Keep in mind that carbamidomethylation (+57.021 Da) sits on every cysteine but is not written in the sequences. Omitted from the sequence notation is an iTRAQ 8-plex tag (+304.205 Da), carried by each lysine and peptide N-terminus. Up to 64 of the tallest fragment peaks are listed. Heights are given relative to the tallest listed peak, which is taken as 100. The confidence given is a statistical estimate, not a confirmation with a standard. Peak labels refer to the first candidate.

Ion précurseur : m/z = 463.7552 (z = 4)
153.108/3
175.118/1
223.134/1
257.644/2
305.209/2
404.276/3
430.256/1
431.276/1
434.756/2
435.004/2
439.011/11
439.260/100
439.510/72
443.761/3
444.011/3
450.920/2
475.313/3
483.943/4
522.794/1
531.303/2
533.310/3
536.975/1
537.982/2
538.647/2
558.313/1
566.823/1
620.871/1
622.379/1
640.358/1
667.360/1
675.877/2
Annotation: 175.118: y1; 223.134: y3 2+; 404.276: b1; 475.313: b2; 622.379: b3; 620.871: b6 2+; 257.644: y4-H3PO4 2+; 531.303: y6-H3PO4 2+; 566.823: y7-H3PO4 2+; 640.358: y8-H3PO4 2+; 675.877: y9-H3PO4 2+; 439.260: parent-H3PO4 4+; 305.209: cleaved tag; 439.510: parent-H3PO4 4+ isotope
Putative IDs:
- VAFAKDS[+79.9663]NRR, near certain, 99%
PTMs: phosphorylation on S7
Chemical formula: C63[13C]14H131N24[15N]2O24P
Monoisotopic mass: 1850.9978 Da
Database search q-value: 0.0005
From protein: Uncharacterized protein (PTTT1_LOCUS5528, A0A8J9T5W5)
Precursor neutral mass: 1850.992 Da
Order taken from the database: A4-D6, N8-R9

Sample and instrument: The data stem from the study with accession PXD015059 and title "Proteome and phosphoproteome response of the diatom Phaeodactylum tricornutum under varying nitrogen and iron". The origin of the sample is Phaeodactylum tricornutum. Conditions of this sample: material: cells. The proteins were cleaved with trypsin. Which instrument? LTQ Orbitrap Velos.